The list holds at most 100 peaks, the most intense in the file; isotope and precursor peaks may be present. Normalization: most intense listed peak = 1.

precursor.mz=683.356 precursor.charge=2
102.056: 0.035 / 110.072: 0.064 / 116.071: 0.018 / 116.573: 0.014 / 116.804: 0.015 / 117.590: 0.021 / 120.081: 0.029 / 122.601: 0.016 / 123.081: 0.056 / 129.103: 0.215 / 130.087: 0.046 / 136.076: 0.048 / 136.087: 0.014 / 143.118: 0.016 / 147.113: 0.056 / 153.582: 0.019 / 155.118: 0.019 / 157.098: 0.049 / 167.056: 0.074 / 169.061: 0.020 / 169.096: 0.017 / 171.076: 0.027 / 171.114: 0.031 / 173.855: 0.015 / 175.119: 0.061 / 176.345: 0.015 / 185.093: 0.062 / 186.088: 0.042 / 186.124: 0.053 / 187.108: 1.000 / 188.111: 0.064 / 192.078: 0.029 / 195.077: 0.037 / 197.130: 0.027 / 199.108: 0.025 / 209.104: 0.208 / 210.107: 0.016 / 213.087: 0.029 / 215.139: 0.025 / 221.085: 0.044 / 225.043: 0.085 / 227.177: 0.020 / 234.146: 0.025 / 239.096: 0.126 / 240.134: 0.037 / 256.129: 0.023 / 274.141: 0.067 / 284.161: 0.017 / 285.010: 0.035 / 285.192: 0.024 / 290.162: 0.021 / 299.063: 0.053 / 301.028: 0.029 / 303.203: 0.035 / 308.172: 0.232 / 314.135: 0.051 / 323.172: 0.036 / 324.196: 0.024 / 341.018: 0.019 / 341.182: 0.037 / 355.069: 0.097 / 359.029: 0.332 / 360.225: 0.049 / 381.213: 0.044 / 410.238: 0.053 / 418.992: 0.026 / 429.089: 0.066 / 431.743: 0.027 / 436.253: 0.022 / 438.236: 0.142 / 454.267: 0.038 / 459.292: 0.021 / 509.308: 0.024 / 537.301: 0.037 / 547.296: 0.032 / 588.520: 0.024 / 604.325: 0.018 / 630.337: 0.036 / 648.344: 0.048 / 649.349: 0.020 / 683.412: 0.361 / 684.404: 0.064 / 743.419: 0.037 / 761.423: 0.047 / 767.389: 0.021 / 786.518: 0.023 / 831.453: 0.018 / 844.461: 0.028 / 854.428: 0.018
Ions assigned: 187.108 y2 +PA, 274.141 y3 +S, 209.104 b2 +AH, 308.172 b3 +V, 547.296 b6 +PAA, 648.344 b7 +T, 761.423 b8 +L, 431.743 b9++ +T, 169.096 y2-H2O, 256.129 y3-H2O, 290.162 b3-H2O, 630.337 b7-H2O, 743.419 b8-H2O, 844.461 b9-H2O, 240.134 internal PAA, 341.182 internal PAAT, 454.267 internal PAATL, 102.056 imm(E), 110.072 imm(H), 188.111 y2 isotope, 210.107 b2 isotope, 649.349 b7 isotope
Top candidate: AHVPAATLTETSPA - 99%
Modifications: none
Molecular formula: C59H96N16O21
Explained intensity: 39%
Bonds covered: 8 of 13
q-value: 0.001
Order not fixed by the main ion series: A1-H2, P4-A6, E10-T11, P13-A14

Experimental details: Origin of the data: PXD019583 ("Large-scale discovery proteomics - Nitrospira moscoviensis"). The sample analysed here came from Nitrospira moscoviensis. The sample: strain: M-1; genome: NZ_CP011801.1; material: cells; medium: NOB mineral salts medium with nitrite; setting: membrane bioreactor, steady state; extract: membrane protein fraction (DDM solubilised). Digested with trypsin. Analysis was carried out on Q Exactive.